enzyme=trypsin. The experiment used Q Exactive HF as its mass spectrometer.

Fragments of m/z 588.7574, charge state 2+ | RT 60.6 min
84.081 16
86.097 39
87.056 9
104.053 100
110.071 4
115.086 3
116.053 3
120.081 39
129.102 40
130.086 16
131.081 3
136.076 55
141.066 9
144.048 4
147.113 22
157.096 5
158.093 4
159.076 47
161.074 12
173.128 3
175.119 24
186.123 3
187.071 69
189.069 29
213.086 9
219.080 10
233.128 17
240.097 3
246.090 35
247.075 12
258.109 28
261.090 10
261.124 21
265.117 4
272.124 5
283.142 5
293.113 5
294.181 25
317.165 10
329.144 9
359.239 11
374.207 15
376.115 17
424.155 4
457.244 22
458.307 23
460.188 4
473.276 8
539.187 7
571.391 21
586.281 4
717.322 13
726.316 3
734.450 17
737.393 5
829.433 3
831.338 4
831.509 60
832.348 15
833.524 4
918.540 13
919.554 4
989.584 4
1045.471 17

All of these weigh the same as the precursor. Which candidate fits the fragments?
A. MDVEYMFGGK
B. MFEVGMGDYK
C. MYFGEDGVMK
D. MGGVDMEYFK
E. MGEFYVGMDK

Answer: D (MGGVDMEYFK). The matched b and y ions number 3 for A, 2 for B, 2 for C, 10 for D and 3 for E.

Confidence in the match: confident
Peak annotations:
y1: 147.11
y2: 294.18
y3: 457.24
y4: 586.28
y5: 717.32
y6: 832.35
y9: 1045.47
b2: 189.07
b3: 246.09
b5: 460.19
y1-H2O: 129.10
y1-NH3: 130.09
a2: 161.07
internal GVD: 272.12
internal GGVD: 329.14
internal DME: 376.12
internal MEY: 424.16
immonium K-NH3: 84.08
immonium M: 104.05
immonium F: 120.08
immonium Y: 136.08